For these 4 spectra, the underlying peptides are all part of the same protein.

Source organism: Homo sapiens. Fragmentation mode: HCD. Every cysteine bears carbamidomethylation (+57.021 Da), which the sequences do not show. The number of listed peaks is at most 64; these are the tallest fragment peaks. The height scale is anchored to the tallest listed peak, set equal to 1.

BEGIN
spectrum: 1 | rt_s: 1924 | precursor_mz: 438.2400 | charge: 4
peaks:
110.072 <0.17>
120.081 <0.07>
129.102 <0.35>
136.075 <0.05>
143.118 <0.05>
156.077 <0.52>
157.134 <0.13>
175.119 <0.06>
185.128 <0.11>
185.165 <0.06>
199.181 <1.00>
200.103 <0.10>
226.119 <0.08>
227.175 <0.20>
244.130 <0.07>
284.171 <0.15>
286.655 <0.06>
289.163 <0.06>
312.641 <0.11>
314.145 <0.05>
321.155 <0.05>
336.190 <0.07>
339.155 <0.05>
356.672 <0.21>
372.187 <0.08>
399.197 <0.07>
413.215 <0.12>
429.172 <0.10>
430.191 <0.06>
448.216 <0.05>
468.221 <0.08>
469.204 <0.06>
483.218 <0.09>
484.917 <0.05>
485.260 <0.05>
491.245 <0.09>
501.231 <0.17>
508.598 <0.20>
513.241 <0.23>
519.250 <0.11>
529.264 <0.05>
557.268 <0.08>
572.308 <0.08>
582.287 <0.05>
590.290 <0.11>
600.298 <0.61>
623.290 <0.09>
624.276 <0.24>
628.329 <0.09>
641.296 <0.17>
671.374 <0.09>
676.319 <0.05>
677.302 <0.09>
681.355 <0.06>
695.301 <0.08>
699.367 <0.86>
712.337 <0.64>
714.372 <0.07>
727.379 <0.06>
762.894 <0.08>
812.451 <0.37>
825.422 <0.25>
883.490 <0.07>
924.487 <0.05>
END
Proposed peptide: IIAGDKEVVIAQNDKH, 90%
Assignments: 156.077 (y1 +H) | 284.171 (y2 +K) | 399.197 (y3 +D) | 200.103 (y3++) | 513.241 (y4 +N) | 641.296 (y5 +Q) | 321.155 (y5++) | 712.337 (y6 +A) | 356.672 (y6++) | 825.422 (y7 +I) | 413.215 (y7++) | 924.487 (y8 +V) | 484.917 (y13+++) | 508.598 (y14+++ +A) | 227.175 (b2 +II) | 623.290 (y5-H2O) | 624.276 (y5-NH3) | 312.641 (y5-NH3++) | 199.181 (a2) | 157.134 (int(IA-CO)) | 185.128 (int(IA)) | 244.130 (int(DK)) | 314.145 (int(AQN)) | 372.187 (int(AGDK)) | 429.172 (int(AQND)) | 430.191 (int(GDKE)) | 110.072 (imm(H))

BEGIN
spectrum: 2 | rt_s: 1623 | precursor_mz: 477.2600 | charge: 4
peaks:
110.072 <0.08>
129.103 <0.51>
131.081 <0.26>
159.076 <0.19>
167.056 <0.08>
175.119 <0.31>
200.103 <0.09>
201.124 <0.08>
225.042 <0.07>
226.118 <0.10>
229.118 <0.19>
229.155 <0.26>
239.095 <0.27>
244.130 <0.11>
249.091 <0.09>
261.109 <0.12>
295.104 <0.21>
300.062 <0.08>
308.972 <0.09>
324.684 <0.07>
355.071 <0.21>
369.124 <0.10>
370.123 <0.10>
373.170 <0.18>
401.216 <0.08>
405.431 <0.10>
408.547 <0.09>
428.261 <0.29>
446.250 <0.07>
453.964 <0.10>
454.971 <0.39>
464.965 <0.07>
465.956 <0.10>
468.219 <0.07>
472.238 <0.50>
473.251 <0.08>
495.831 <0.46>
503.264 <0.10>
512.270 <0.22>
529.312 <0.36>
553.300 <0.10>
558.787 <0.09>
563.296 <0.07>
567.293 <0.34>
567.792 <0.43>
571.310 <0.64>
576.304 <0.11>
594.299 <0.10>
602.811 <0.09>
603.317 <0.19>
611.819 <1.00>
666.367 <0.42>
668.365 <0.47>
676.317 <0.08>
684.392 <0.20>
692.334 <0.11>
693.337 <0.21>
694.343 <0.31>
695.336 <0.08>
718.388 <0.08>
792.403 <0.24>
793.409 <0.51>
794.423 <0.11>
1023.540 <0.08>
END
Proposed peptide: DKEVVIAQNDKHTGPVR, 99%
Assignments: 175.119 (y1 +R) | 428.261 (y4 +GPV) | 529.312 (y5 +T) | 666.367 (y6 +H) | 1023.540 (y9 +NDK) | 512.270 (y9++) | 576.304 (y10++ +Q) | 611.819 (y11++ +A) | 668.365 (y12++ +I) | 244.130 (b2 +DK) | 373.170 (b3 +E) | 472.238 (b4 +V) | 571.310 (b5 +V) | 684.392 (b6 +I) | 324.684 (y6-H2O++) | 446.250 (y8-H2O++) | 503.264 (y9-H2O++) | 567.293 (y10-H2O++) | 567.792 (y10-NH3++) | 602.811 (y11-H2O++) | 226.118 (b2-H2O) | 553.300 (b5-H2O) | 131.081 (int(TG-CO)) | 159.076 (int(TG)) | 200.103 (int(AQ)) | 201.124 (int(EV-CO)) | 229.118 (int(EV)) | 110.072 (imm(H))

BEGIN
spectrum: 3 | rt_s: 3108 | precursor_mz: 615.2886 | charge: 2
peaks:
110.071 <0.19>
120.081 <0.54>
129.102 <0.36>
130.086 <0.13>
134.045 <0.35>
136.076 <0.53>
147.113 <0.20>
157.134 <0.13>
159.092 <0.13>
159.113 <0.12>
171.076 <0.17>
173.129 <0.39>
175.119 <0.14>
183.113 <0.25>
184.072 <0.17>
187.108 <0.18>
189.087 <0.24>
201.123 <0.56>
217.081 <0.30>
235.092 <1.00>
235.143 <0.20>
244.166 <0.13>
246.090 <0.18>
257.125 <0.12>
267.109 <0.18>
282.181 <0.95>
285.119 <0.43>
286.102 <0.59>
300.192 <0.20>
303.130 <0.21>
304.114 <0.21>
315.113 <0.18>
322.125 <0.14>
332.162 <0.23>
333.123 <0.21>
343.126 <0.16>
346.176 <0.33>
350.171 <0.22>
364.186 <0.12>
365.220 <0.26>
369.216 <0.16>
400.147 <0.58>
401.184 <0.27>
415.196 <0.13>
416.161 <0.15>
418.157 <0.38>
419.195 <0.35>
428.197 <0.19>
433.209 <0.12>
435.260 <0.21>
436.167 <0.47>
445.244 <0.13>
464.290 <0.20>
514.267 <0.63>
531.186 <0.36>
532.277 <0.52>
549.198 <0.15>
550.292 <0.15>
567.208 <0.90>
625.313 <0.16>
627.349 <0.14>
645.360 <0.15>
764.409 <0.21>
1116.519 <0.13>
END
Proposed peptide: ISVYSIMGGSTD, 99%
Assignments: 134.045 (y1 +D) | 235.092 (y2 +T) | 322.125 (y3 +S) | 436.167 (y5 +GG) | 567.208 (y6 +M) | 201.123 (b2 +IS) | 300.192 (b3 +V) | 550.292 (b5 +YS) | 217.081 (y2-H2O) | 304.114 (y3-H2O) | 418.157 (y5-H2O) | 549.198 (y6-H2O) | 183.113 (b2-H2O) | 282.181 (b3-H2O) | 445.244 (b4-H2O) | 532.277 (b5-H2O) | 645.360 (b6-H2O) | 173.129 (a2) | 159.113 (int(SV-CO)) | 171.076 (int(ST-H2O)) | 187.108 (int(SV)) | 189.087 (int(ST)) | 246.090 (int(MGG)) | 303.130 (int(GGST)) | 332.162 (int(SIM)) | 333.123 (int(MGGS)) | 346.176 (int(YSI-H2O)) | 350.171 (int(SVY)) | 364.186 (int(YSI)) | 136.076 (imm(Y))

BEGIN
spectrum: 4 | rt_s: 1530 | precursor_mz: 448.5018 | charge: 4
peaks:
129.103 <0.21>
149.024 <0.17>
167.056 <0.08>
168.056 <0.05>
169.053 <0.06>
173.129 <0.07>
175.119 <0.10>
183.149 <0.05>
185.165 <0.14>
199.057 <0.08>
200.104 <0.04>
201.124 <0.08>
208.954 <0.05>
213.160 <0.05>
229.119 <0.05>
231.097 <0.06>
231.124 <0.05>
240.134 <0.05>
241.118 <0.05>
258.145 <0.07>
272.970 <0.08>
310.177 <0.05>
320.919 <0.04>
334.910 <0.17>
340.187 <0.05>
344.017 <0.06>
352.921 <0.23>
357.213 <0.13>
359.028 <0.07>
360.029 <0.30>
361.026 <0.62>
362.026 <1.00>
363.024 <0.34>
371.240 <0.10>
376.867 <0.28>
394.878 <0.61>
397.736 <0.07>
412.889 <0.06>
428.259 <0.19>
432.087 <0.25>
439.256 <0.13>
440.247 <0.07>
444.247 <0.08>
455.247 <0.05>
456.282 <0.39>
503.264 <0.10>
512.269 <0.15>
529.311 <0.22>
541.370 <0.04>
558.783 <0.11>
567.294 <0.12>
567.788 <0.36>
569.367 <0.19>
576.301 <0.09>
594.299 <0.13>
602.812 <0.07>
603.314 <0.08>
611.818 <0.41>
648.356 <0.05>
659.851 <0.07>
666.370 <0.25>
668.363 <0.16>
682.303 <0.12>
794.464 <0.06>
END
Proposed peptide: KEVVIAQNDKHTGPVR, 99%
Assignments: 175.119 (y1 +R) | 371.240 (y3 +PV) | 428.259 (y4 +G) | 529.311 (y5 +T) | 666.370 (y6 +H) | 794.464 (y7 +K) | 397.736 (y7++) | 455.247 (y8++ +D) | 512.269 (y9++ +N) | 576.301 (y10++ +Q) | 611.818 (y11++ +A) | 668.363 (y12++ +I) | 258.145 (b2 +KE) | 357.213 (b3 +V) | 456.282 (b4 +V) | 569.367 (b5 +I) | 648.356 (y6-H2O) | 503.264 (y9-H2O++) | 567.294 (y10-H2O++) | 567.788 (y10-NH3++) | 602.812 (y11-H2O++) | 659.851 (y12-NH3++) | 240.134 (b2-H2O) | 241.118 (b2-NH3) | 340.187 (b3-NH3) | 439.256 (b4-NH3) | 541.370 (a5) | 444.247 (prec-NH3++++) | 603.314 (y11-H2O++ M+1)

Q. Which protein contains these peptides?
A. Protein transport protein Sec31A (SEC31A, O94979).

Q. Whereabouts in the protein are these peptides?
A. IIAGDKEVVIAQNDKH (106-121), DKEVVIAQNDKHTGPVR (110-126), KEVVIAQNDKHTGPVR (111-126), ISVYSIMGGSTD (328-339).

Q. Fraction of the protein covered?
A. 33 of 1220 residues (3%).